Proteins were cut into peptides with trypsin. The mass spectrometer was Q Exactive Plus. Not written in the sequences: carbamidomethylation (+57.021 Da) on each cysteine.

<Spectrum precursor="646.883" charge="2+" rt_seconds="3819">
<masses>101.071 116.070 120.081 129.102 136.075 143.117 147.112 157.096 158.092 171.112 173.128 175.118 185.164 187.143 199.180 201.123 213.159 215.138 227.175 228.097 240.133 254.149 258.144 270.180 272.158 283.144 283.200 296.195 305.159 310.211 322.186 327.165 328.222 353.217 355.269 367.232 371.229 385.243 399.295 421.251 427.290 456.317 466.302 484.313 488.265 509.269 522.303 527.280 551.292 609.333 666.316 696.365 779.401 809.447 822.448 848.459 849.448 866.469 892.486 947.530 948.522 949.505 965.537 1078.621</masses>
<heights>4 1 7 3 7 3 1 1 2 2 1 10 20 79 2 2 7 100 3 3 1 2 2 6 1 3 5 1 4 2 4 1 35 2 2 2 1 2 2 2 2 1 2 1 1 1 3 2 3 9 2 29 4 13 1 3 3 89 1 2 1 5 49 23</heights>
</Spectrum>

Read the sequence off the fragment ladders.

In neutral form, the 2+ precursor at m/z 646.883 has a mass of 1291.751 Da.

Reading from the C-terminal end, the y series starts at water plus a proton (19.018):
y1 175.118: +156.100 = R
y2 322.186: +147.068 = F
y3 421.251: +99.065 = V
y4 522.303: +101.052 = T
y5 609.333: +87.030 = S
y6 696.365: +87.032 = S
y7 809.447: +113.082 = L/I
y8 866.469: +57.022 = G
y9 965.537: +99.068 = V
y10 1078.621: +113.084 = L/I
Between the last y ion and the whole peptide (MH+): 214.14 = a gap that could be L/I + T

b series, N-terminal residue first, counted from a proton (1.007):
b2 215.138: +214.131 = a gap that could be L/I + T
b3 328.222: +113.084 = L/I
b4 427.290: +99.068 = V
b5 484.313: +57.023 = G

From these steps alone: [gap 214.131]LVGLSSTVFR. L is written for L/I.

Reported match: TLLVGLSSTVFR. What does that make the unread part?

TL weighs 214.132, for the gap of 214.131.
The peptide's calculated mass is 1291.750 Da.

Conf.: almost certain
Peak assignments: {"175.118": "y1", "322.186": "y2", "421.251": "y3", "522.303": "y4", "609.333": "y5", "696.365": "y6", "809.447": "y7", "866.469": "y8", "965.537": "y9", "1078.621": "y10", "215.138": "b2", "328.222": "b3", "427.290": "b4", "484.313": "b5", "158.092": "y1-NH3", "305.159": "y2-NH3", "848.459": "y8-H2O", "849.448": "y8-NH3", "947.530": "y9-H2O", "310.211": "b3-H2O", "466.302": "b5-H2O", "187.143": "a2", "399.295": "a4", "456.317": "a5", "129.102": "internal-VG-CO", "143.117": "internal-GL-CO", "157.096": "internal-VG", "171.112": "internal-GL", "173.128": "internal-LS-CO", "185.164": "internal-LV-CO", "199.180": "internal-LL-CO", "201.123": "internal-LS", "213.159": "internal-LV", "227.175": "internal-LL", "240.133": "internal-GLS-H2O", "258.144": "internal-GLS", "270.180": "internal-LVG", "120.081": "immonium F"}
Probably mixed in: STGVGIIDAFTGR, 2+, precursor 647.34. Ions: y5 551.292, y6 666.316, y7 779.401, y8 892.486, y9 949.505